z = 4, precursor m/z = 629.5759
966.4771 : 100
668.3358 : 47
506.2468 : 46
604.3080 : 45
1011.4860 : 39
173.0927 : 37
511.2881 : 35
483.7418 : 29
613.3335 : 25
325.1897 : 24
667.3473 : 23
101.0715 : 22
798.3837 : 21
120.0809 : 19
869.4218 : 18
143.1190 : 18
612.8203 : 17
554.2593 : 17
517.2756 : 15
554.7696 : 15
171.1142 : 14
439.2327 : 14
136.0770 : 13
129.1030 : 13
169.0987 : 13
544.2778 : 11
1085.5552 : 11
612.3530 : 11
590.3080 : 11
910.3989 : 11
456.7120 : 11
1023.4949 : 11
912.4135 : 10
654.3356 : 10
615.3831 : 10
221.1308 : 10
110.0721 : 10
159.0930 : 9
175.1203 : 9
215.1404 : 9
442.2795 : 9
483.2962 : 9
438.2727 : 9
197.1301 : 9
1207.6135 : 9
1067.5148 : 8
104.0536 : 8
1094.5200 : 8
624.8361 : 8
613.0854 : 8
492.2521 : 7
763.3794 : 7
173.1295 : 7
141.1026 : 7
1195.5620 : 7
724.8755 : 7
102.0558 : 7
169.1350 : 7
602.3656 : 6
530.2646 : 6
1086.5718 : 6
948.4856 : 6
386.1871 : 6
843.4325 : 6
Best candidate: TFHNAFHGVPVQITPAMLDTYR
Estimated probability: 99%
Chemical formula: C115H171N31O31S | Precursor neutral mass: 2514.274 Da | Order not fixed by the main ion series: T1-H3, N4-G8, T20-Y21
Interpreted peaks: 175.1203 [y1]; 439.2327 [y3]; 554.2593 [y4]; 667.3473 [y5]; 798.3837 [y6]; 869.4218 [y7]; 966.4771 [y8]; 483.7418 [y8(2+)]; 1067.5148 [y9]; 386.1871 [b3]; 912.4135 [b8]; 456.7120 [b8(2+)]; 1011.4860 [b9]; 506.2468 [b9(2+)]; 554.7696 [b10(2+)]; 1207.6135 [b11]; 604.3080 [b11(2+)]; 668.3358 [b12(2+)]; 724.8755 [b13(2+)]; 517.2756 [b14(3+)]; 221.1308 [a2]; 141.1026 [internal PA-28]; 169.0987 [internal PA]; 169.1350 [internal VP-28]; 197.1301 [internal VP]; 215.1404 [internal IT]; 325.1897 [internal PVQ]; 438.2727 [internal PVQI]; 101.0715 [Imm-Q]; 104.0536 [Imm-M]; 110.0721 [Imm-H]; 120.0809 [Imm-F]; 136.0770 [Imm-Y]

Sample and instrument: Origin (species): Desulfofundulus sp. TPOSR. The sample: strain: TPOSR (DSM 110707); genome: GCF_011393055.1; material: cells; treatment: lactate (20 mM) as electron donor; time: mid-exponential phase. Protease used: trypsin. Mass spectrometer: Orbitrap Exploris 480. Fragmentation method: HCD.